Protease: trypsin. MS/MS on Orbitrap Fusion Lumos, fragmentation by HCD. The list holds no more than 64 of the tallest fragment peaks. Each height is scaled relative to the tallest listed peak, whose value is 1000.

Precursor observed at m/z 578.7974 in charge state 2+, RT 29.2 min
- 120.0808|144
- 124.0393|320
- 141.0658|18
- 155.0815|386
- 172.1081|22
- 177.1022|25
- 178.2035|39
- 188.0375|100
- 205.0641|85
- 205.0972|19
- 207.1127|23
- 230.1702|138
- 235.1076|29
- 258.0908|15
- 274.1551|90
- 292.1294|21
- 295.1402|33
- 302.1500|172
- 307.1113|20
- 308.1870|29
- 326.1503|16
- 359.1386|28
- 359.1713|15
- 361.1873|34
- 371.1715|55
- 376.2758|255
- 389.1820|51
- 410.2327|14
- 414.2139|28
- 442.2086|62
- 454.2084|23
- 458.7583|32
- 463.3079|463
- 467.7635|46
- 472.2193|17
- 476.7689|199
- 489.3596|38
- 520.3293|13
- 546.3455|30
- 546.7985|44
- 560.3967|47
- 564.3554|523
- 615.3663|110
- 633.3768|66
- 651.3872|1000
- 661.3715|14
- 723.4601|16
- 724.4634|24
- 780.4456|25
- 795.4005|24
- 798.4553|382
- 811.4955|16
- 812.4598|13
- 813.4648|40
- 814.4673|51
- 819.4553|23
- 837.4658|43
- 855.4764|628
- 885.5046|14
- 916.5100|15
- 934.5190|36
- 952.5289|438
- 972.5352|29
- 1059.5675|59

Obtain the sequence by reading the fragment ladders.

In neutral form, the 2+ precursor at m/z 578.7974 has a mass of 1155.580 Da.

We read the y series from the C-terminus, starting from water plus a proton (19.018):
y1 376.2758: +357.2580 = K(+229.16)
y2 463.3079: +87.0321 = S
y3 564.3554: +101.0475 = T
y4 651.3872: +87.0318 = S
y5 798.4553: +147.0681 = F
y6 855.4764: +57.0211 = G
y7 952.5289: +97.0525 = P
Intact peptide (MH+) less the final y ion: 204.06 = a gap (could be G + M(+15.99), in either order)

b ions, from the N-terminus, starting at a proton (1.007):
b2 205.0641: +204.0568 = a gap (could be G + M(+15.99), in either order)
b4 359.1386: +154.0745 = a gap (could be G + P, in either order)

Result: {204.0568}PGFSTSK(+229.16), incomplete where a mass is shown.

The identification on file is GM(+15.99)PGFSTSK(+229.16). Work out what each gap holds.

204.0568 = GM(+15.99) (calculated 204.057)
Total: 1155.580 Da calculated, 1155.580 Da from the precursor.

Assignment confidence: near certain, 99%
Annotated peaks: Imm-F at 120.0808, b2-CH4SO at 141.0658, int. PG at 155.0815, int. GF-CO at 177.1022, b2 at 205.0641, int. GF at 205.0972, int. FS-CO at 207.1127, tag ion at 230.1702, int. FS at 235.1076, int. GFS at 292.1294, b4-CH4SO at 295.1402, int. PGF at 302.1500, b4 at 359.1386, y1 at 376.2758, int. PGFS at 389.1820, b5-CH4SO at 442.2086, y2 at 463.3079, y7-H2O 2+ at 467.7635, y7 2+ at 476.7689, y3-H2O at 546.3455, precursor-CH4SO 2+ at 546.7985, y3 at 564.3554, y4-H2O at 633.3768, y4 at 651.3872, y5-H2O at 780.4456, y5 at 798.4553, y6-H2O at 837.4658, y6 at 855.4764, y7-H2O at 934.5190, y7 at 952.5289